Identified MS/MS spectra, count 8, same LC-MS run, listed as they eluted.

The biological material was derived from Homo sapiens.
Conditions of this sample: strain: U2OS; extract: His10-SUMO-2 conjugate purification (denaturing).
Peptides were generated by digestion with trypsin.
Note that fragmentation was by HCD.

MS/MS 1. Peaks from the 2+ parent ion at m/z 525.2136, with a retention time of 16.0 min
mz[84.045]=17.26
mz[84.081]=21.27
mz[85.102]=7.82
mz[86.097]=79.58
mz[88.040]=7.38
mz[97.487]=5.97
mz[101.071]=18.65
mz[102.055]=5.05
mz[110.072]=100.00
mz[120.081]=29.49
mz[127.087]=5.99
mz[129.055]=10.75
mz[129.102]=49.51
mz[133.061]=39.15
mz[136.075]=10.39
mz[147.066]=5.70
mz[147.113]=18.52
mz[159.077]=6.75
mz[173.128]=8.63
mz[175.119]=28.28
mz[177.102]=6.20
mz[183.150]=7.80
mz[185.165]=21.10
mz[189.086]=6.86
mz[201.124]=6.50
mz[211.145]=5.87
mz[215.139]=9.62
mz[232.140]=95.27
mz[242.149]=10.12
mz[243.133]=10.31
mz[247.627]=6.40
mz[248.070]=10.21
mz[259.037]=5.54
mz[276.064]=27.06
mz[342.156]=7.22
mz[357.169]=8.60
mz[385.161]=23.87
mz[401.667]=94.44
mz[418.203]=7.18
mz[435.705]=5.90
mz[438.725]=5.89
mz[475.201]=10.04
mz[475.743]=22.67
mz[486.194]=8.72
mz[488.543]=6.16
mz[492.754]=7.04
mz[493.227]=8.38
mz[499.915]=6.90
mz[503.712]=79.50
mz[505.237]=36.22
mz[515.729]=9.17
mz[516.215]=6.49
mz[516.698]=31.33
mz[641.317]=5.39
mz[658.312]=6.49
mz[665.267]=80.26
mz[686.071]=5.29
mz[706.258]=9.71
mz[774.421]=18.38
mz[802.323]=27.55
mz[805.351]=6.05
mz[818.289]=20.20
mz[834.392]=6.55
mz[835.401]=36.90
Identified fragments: y_1 = 175.119, y_2 = 232.140, y_4 = 418.203, y_5 = 505.237, y_6 = 665.267, y_7 = 802.323, y_7^2 = 401.667, y_8^2 = 475.201, b_3 = 385.161, b_7 = 818.289, a_3 = 357.169, parent-H2O^2 = 516.215, parent-NH3^2 = 516.698, int. SA = 159.077, int. C(cam)S = 248.070, imm(D) = 88.040, imm(H) = 110.072, imm(F) = 120.081
Call: (carb)-GFHC(cam)SADGR
Estimated confidence: 99%
Next best: -

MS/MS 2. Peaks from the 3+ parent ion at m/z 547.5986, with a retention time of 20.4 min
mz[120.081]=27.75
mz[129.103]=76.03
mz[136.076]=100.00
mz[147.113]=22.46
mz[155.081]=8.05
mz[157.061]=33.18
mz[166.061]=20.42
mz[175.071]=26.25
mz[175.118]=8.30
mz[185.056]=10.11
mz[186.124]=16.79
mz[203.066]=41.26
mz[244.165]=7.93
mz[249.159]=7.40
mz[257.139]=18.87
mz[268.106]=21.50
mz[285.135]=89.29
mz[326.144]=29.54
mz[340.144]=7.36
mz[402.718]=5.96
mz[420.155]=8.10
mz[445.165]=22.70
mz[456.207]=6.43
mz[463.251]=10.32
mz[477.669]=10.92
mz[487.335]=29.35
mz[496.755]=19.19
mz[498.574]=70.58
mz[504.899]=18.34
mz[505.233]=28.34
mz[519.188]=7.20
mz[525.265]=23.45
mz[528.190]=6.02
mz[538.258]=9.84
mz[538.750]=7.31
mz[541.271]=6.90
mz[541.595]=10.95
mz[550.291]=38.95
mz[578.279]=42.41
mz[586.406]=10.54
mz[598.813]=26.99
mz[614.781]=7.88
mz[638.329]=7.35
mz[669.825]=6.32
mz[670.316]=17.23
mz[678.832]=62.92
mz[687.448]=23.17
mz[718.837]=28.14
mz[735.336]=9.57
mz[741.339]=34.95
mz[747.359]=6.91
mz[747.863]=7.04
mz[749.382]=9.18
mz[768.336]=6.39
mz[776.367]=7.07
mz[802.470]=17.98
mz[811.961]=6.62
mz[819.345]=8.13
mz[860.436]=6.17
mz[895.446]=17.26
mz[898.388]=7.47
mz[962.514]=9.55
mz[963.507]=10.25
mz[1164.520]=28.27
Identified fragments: y_1 = 147.113, y_4 = 487.335, y_5 = 586.406, y_6 = 687.448, y_7 = 802.470, y_8 = 962.514, y_9^2 = 550.291, y_10^2 = 598.813, y_11^2 = 678.832, y_12^2 = 747.359, y_12^3 = 498.574, b_2 = 285.135, b_3 = 445.165, b_5^2 = 340.144, b_6^2 = 420.155, b_7^2 = 477.669, b_8^2 = 528.190, y_1-H2O = 129.103, y_9-H2O^2 = 541.271, y_11-H2O^2 = 669.825, y_11-NH3^2 = 670.316, b_8-H2O^2 = 519.188, a_2 = 257.139, parent-H2O^3 = 541.595, imm(F) = 120.081, y_12^2+i = 747.863
Call: FHC(cam)PHC(cam)DTVIARK
Estimated confidence: 99%
Next best: -

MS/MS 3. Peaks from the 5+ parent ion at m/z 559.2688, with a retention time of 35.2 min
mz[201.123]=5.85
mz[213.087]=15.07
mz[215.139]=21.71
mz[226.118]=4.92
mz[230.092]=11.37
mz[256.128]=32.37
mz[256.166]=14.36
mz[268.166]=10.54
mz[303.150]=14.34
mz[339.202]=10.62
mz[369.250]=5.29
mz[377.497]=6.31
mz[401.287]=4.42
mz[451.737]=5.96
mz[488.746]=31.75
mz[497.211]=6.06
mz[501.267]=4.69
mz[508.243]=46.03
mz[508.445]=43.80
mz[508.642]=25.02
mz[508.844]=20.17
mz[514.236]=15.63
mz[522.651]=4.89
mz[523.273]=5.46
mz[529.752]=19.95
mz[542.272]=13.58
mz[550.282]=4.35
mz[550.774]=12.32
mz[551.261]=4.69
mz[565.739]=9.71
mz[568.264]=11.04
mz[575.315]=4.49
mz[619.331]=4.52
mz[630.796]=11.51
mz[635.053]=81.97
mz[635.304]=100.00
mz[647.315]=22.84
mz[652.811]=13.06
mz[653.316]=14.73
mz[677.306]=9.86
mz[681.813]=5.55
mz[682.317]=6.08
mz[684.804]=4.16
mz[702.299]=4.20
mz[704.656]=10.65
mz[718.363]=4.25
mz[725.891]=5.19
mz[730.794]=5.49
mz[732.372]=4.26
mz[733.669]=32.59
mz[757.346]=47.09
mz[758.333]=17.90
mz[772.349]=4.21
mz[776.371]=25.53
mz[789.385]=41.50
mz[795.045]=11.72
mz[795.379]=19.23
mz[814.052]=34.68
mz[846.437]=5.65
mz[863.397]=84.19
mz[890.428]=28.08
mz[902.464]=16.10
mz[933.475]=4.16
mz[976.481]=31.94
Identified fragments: y_4^2 = 303.150, y_8^2 = 497.211, y_9^2 = 565.739, y_9^3 = 377.497, y_12^2 = 702.299, y_17^3 = 647.315, y_19^3 = 704.656, y_20^3 = 733.669, y_21^3 = 757.346, y_22^3 = 795.045, y_23^3 = 814.052, y_24^5 = 508.243, b_3 = 256.128, int. APG = 226.118, int. PGL = 268.166, int. APGL = 339.202, y_24^5+i = 508.445, y_24^5+2i = 508.642, y_24^5+3i = 508.844, y_22^3+i = 795.379
Call: SPAPGLASGDRPPSVSSVHSEGDC(cam)NRR
Estimated confidence: 90%
Next best: -

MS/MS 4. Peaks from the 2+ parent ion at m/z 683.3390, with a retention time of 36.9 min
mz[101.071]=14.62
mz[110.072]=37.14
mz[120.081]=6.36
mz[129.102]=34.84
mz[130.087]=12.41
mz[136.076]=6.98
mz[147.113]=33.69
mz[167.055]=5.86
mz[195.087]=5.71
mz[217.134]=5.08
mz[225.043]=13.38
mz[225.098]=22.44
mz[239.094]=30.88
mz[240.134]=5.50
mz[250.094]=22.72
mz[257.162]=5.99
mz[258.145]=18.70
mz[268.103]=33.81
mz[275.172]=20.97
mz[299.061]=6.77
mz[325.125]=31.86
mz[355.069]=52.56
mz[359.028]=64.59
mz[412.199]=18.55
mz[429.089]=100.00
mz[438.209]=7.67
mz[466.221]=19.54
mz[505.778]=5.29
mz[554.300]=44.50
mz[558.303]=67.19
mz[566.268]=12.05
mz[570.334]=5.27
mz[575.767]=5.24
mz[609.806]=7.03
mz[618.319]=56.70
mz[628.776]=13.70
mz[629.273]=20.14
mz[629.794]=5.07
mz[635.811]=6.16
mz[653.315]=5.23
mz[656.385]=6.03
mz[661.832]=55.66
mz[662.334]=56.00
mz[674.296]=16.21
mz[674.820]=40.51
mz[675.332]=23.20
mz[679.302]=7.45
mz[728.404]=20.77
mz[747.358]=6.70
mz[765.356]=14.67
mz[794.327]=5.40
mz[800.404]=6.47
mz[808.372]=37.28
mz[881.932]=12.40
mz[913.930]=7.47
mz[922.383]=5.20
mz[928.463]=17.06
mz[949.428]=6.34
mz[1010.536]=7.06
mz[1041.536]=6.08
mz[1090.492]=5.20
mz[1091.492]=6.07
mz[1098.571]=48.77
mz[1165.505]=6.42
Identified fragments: y_1 = 147.113, y_2 = 275.172, y_4 = 558.303, y_6 = 800.404, y_7 = 928.463, y_8 = 1041.536, y_9 = 1098.571, y_10^2 = 618.319, b_2 = 268.103, b_3 = 325.125, b_4 = 438.209, b_5 = 566.268, b_7 = 808.372, b_9 = 1091.492, y_1-H2O = 129.102, y_1-NH3 = 130.087, y_2-H2O = 257.162, y_2-NH3 = 258.145, y_10-NH3^2 = 609.806, b_2-H2O = 250.094, parent-NH3^2 = 674.820, int. QPW = 412.199, imm(Q) = 101.071, imm(H) = 110.072
Call: (carb)-SHGLQNQPWQK
Estimated confidence: 99%
Next best: -

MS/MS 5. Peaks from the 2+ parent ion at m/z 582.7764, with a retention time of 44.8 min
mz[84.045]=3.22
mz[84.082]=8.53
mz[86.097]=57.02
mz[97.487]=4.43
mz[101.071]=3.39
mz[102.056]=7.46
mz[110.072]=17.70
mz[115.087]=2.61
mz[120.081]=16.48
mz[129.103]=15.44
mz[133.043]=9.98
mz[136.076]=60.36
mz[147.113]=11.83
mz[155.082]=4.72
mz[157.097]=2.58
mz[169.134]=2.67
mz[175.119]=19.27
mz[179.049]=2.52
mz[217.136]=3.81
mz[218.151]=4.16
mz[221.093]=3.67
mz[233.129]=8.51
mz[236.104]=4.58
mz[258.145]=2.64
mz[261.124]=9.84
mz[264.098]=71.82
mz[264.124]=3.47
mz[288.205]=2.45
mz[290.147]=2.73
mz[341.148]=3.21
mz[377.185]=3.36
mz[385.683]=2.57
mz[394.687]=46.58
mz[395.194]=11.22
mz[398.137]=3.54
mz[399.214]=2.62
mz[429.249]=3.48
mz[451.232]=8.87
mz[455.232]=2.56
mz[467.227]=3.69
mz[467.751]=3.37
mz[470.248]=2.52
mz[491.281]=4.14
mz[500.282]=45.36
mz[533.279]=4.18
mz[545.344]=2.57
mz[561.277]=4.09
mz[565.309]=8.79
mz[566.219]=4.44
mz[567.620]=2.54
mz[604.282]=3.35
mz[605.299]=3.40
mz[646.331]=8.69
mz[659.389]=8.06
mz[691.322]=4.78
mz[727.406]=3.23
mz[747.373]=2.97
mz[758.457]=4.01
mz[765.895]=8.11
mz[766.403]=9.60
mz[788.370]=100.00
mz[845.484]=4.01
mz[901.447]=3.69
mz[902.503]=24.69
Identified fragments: y_1 = 175.119, y_3 = 467.227, y_4 = 604.282, y_5 = 691.322, y_6 = 788.370, y_6^2 = 394.687, y_7 = 901.447, y_7^2 = 451.232, b_2 = 264.098, b_3 = 377.185, b_5 = 561.277, y_6-H2O^2 = 385.683, a_2 = 236.104, imm(E-H2O) = 84.045, imm(L/I) = 86.097, imm(E) = 102.056, imm(H) = 110.072, imm(Y) = 136.076
Call: (carb)-GYLPSHYER
Estimated confidence: 98%
Next best: -

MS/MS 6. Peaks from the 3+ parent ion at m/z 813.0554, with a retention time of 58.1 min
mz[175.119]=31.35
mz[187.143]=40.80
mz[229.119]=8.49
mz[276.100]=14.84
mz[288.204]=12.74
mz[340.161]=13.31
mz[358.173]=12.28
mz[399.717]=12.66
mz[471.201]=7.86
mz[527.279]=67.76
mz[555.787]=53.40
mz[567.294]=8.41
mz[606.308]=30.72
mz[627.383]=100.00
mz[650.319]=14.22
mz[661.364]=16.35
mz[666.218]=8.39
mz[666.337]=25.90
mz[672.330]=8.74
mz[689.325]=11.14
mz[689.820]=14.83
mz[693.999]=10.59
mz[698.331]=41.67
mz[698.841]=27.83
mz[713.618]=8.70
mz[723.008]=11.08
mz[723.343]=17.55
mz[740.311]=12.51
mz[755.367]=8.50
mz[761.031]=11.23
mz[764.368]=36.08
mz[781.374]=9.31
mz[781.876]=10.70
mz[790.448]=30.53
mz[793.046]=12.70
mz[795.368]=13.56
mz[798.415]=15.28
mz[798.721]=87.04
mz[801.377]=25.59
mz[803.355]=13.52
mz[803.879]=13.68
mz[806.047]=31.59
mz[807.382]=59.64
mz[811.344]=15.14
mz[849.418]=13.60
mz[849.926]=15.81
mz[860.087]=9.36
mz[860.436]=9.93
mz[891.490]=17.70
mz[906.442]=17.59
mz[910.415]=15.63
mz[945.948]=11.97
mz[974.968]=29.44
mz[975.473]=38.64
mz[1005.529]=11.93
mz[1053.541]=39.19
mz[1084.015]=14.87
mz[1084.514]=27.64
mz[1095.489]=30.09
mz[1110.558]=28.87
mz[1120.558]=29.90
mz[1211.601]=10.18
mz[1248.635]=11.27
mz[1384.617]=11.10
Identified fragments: y_1 = 175.119, y_6 = 661.364, y_7 = 798.415, y_7^2 = 399.717, y_10 = 1053.541, y_10^2 = 527.279, y_11 = 1110.558, y_11^2 = 555.787, y_12 = 1211.601, y_12^2 = 606.308, y_16^2 = 764.368, y_18^2 = 849.418, y_19^2 = 906.442, y_20^2 = 974.968, y_21^3 = 693.999, y_22^2 = 1084.015, y_22^3 = 723.008, b_3 = 358.173, b_6 = 740.311, b_7 = 811.344, b_8 = 910.415, b_11 = 1095.489, b_14 = 1384.617, y_14-H2O^2 = 698.331, y_14-NH3^2 = 698.841, y_16-H2O^2 = 755.367, b_3-H2O = 340.161, b_4-H2O = 471.201, parent-NH3^3 = 807.382, y_22^3+i = 723.343, y_18^2+i = 849.926, y_20^2+i = 975.473, y_22^2+i = 1084.514
Call: (carb)-NISMHNAVGGAMTGPGTHQLSSAR
Estimated confidence: 99%
Next best: -

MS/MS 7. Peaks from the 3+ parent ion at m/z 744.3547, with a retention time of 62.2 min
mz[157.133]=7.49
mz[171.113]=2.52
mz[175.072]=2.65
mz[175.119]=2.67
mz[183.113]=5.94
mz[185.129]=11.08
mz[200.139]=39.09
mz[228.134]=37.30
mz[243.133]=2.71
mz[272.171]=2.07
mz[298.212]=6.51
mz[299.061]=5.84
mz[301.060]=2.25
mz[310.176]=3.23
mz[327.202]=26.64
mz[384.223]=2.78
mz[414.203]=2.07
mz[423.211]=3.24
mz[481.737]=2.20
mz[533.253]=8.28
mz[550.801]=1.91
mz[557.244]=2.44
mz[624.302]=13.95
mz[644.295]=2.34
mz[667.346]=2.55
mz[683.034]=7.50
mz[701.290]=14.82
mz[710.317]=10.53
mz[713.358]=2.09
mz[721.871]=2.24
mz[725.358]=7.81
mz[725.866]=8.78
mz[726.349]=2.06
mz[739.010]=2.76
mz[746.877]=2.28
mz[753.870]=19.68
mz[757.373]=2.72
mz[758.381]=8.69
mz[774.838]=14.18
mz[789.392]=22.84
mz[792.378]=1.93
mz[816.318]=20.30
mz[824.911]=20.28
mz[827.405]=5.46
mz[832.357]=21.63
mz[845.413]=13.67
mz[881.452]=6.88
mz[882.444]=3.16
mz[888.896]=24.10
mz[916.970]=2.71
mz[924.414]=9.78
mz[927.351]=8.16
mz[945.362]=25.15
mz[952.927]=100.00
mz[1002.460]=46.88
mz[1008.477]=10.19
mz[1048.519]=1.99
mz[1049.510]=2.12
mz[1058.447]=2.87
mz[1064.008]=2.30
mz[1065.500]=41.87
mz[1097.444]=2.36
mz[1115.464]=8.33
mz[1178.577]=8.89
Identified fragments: y_1 = 175.119, y_13^2 = 624.302, y_15^2 = 710.317, y_16^2 = 774.838, y_17^2 = 832.357, y_18^2 = 888.896, y_19^2 = 924.414, y_20^2 = 952.927, y_21^2 = 1002.460, b_2 = 228.134, b_3 = 327.202, b_4 = 384.223, y_7-H2O = 757.373, b_3-NH3 = 310.176, a_2 = 200.139, int. AL-CO = 157.133, int. AL = 185.129
Call: NLVGALDEGDGESAAGSGGGRWR
Estimated confidence: 90%
Next best: -

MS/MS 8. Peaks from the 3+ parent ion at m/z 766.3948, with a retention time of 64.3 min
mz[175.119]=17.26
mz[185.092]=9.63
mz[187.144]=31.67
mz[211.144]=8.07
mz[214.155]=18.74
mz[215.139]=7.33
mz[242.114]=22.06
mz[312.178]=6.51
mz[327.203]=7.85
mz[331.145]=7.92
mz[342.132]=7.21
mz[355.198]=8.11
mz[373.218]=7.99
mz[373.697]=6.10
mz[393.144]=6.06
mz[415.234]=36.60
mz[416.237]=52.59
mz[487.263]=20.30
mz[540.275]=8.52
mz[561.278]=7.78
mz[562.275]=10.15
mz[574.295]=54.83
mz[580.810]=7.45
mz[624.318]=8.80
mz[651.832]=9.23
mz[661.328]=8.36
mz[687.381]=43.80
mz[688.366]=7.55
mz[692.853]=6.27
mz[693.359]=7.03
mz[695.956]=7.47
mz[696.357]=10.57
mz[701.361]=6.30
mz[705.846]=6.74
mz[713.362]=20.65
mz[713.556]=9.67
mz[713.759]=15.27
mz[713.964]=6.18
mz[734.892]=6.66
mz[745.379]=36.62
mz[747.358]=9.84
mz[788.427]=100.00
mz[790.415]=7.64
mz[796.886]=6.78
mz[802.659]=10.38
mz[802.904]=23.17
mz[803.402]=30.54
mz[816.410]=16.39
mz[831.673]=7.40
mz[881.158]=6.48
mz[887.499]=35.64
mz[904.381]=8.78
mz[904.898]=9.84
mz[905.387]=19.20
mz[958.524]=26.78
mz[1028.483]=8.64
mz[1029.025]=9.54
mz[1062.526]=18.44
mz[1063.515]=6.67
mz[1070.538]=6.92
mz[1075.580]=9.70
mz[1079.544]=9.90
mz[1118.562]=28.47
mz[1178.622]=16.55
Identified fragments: y_1 = 175.119, y_3 = 373.218, y_4 = 487.263, y_5 = 574.295, y_6 = 687.381, y_7 = 788.427, y_8 = 887.499, y_9 = 958.524, y_10 = 1118.562, b_10 = 1079.544, b_10^2 = 540.275, b_11 = 1178.622, b_10-NH3 = 1062.526, b_11-H2O^2 = 580.810, b_15-NH3^2 = 796.886, a_2 = 214.155, int. TL-CO = 187.144, int. TL = 215.139, int. VC(cam)A = 331.145
Call: QINTLSHGEVVC(cam)AVTISNPTR as its M+1 isotope
Estimated confidence: 90%
Next best: -